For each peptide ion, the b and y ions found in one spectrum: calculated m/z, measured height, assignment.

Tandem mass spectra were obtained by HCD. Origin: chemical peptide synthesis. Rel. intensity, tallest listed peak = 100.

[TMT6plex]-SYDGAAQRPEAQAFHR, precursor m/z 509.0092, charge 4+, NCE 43
156.593	7	y2²⁺
175.119	87	y1
230.127	7	y3²⁺
265.645	2	y4²⁺
312.178	38	y2
317.202	48	b1
365.193	2	y6²⁺
459.246	46	y3
478.241	5	y8²⁺
480.266	64	b2
530.283	56	y4
539.778	15	b8²⁺
556.291	6	y9²⁺
588.304	4	b9²⁺
595.292	91	b3
620.321	19	y10²⁺
652.314	100	b4
652.825	53	b10²⁺
655.839	47	y11²⁺
658.342	12	y5
688.344	18	b11²⁺
691.358	8	y12²⁺
719.869	11	y13²⁺
723.351	30	b5
729.379	15	y6
752.373	10	b12²⁺
777.382	3	y14²⁺
794.388	7	b6
858.422	3	y7
922.447	4	b7
955.474	21	y8

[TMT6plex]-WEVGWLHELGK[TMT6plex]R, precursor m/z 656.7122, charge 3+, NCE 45
175.119	63	y1
351.745	18	y4²⁺
416.250	39	b1
484.796	15	y6²⁺
541.338	5	y7²⁺
545.292	80	b2
569.306	4	b7²⁺
589.398	12	y3
633.827	4	b8²⁺
644.361	35	b3
662.888	7	y9²⁺
701.382	100	b4
702.482	15	y4
712.422	9	y10²⁺
831.525	15	y5
887.461	49	b5
968.584	21	y6
1000.545	29	b6
1081.668	13	y7
1324.769	17	y9
1379.731	4	b9
1423.837	4	y10

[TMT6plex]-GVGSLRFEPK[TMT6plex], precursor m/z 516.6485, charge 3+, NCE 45
237.168	8	y2²⁺
287.192	18	b1
376.276	40	y1
386.260	22	b2
400.253	18	b6²⁺
443.282	25	b3
453.274	2	y5²⁺
473.328	100	y2
473.787	4	b7²⁺
509.816	2	y6²⁺
530.314	67	b4
538.309	10	b8²⁺
581.843	4	y8²⁺
602.371	7	y3
643.398	19	b5
749.440	10	y4